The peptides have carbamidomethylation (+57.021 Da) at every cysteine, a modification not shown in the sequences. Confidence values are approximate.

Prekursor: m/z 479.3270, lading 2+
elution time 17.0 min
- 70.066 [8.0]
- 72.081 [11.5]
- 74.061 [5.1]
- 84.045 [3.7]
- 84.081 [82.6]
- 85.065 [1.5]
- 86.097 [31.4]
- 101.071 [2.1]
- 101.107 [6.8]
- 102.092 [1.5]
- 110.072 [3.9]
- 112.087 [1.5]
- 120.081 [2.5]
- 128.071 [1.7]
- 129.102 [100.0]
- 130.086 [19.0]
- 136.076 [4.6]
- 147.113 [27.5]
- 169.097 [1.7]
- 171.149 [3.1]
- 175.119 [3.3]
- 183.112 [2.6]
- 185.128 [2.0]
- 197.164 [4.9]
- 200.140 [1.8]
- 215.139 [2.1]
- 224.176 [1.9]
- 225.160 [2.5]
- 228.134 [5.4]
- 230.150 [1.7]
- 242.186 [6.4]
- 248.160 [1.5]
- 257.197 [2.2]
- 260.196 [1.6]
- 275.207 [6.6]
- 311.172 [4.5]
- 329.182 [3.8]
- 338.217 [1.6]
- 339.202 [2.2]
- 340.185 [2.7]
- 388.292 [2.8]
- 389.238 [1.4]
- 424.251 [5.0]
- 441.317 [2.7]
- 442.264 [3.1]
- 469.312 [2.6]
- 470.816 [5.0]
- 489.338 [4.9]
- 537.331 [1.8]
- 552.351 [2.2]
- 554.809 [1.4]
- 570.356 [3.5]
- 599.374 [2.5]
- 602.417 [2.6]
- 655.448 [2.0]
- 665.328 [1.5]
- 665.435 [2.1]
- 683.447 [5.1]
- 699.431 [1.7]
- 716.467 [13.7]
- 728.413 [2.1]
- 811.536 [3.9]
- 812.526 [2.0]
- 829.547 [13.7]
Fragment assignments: 147.113 [y1 +K]; 275.207 [y2 +K]; 388.292 [y3 +L]; 489.338 [y4 +T]; 602.417 [y5 +I]; 716.467 [y6 +N]; 829.547 [y7 +L]; 242.186 [b2 +KL]; 469.312 [b4 +NI]; 570.356 [b5 +T]; 683.447 [b6 +L]; 811.536 [b7 +K]; 129.102 [y1-H2O]; 130.086 [y1-NH3]; 257.197 [y2-H2O]; 699.431 [y6-NH3]; 812.526 [y7-NH3]; 224.176 [b2-H2O]; 225.160 [b2-NH3]; 338.217 [b3-H2O]; 339.202 [b3-NH3]; 552.351 [b5-H2O]; 665.435 [b6-H2O]; 101.107 [a1]; 441.317 [a4]; 655.448 [a6]; 470.816 [precursor-NH3++]; 311.172 [internal NIT-H2O]; 329.182 [internal NIT]; 442.264 [internal LNIT]; 74.061 [imm T]; 84.081 [imm K-NH3]; 86.097 [imm L/I]
Candidate: KLNITLKK (firm, 99%)
Modifications: none
Theoretical neutral mass: 956.6383 Da
Precursor error: +1.2 ppm
Explained intensity: 80%
Bond coverage: 7 of 7
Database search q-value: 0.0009
Protein: Large ribosomal subunit protein uL30 (rpmD, E6MHK8)
Residues: 4-11
Protein's organism: Pseudoramibacter alactolyticus
Neutral mass: 956.639 Da

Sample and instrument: Species in the dataset: Anaerostipes caccae and Pseudoramibacter alactolyticus. For digestion, trypsin was used. Acquired on Q Exactive with HCD.